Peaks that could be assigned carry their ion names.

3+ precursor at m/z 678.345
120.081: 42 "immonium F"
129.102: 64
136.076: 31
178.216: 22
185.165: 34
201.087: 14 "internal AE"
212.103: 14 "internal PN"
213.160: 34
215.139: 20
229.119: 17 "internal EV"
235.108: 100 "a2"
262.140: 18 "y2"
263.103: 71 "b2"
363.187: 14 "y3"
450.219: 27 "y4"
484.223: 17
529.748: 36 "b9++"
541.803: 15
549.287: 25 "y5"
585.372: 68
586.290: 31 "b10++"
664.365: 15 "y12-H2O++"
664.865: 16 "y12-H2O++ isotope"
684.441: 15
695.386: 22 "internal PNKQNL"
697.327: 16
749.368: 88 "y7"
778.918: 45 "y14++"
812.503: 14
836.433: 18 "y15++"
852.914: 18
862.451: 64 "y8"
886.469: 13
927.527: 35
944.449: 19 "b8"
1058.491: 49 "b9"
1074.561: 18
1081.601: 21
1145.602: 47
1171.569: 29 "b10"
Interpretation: DFVDPNKQNLIAEVSTKD
Certainty: 99%
Modified residues: none
Chemical formula: C88H141N23O32
Backbone bonds with an ion: 11 of 17
Organism: Homo sapiens

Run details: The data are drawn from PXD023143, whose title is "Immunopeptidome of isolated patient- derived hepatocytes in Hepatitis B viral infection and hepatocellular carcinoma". Sample: Homo sapiens. Sample conditions: extract: HLA-I bound peptides (immunoprecipitation). Protease digestion: not performed. Peptides were fragmented with HCD and the spectra were recorded on Orbitrap Fusion Lumos.